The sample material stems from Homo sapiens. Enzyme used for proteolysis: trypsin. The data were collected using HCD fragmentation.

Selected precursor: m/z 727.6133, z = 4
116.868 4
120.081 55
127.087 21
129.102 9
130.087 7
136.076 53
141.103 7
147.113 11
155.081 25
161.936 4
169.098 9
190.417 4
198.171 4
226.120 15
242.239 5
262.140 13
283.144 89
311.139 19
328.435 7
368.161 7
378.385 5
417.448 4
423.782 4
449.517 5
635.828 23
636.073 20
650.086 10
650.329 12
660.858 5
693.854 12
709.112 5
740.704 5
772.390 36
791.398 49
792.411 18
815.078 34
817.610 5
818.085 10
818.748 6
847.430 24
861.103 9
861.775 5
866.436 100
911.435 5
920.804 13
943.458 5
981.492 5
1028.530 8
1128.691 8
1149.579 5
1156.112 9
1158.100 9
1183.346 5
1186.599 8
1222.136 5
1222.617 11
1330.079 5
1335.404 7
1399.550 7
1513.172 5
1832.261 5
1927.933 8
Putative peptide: FYGPAGPYGIFAGRDASRGLATFC[Carbamidomethyl]LDK
Probability correct: 90%
Mods: carbamidomethylation on C24; Formula: C133H195N35O37S; Calculated monoisotopic mass: 2906.4174 Da; Bond coverage: 7 of 26; Taxon: Homo sapiens; Measured neutral mass: 2906.424 Da; Order taken from the database: F1-Y2, P7-L25
Identified fragments: 147.113 = y1 +K, 262.140 = y2 +D, 772.390 = y21 3+, 1186.599 = y22 2+ +G, 791.398 = y22 3+, 815.078 = y23 3+ +A, 847.430 = y24 3+ +P, 635.828 = y24 4+, 866.436 = y25 3+ +G, 311.139 = b2 +FY, 368.161 = b3 +G, 129.102 = y1-H2O, 130.087 = y1-NH3, 1149.579 = y21-NH3 2+, 283.144 = a2, 127.087 = int(GP-CO), 141.103 = int(PA-CO), 155.081 = int(GP), 169.098 = int(PA), 226.120 = int(GPA), 120.081 = imm F, 136.076 = imm Y, 636.073 = y24 4+ isotope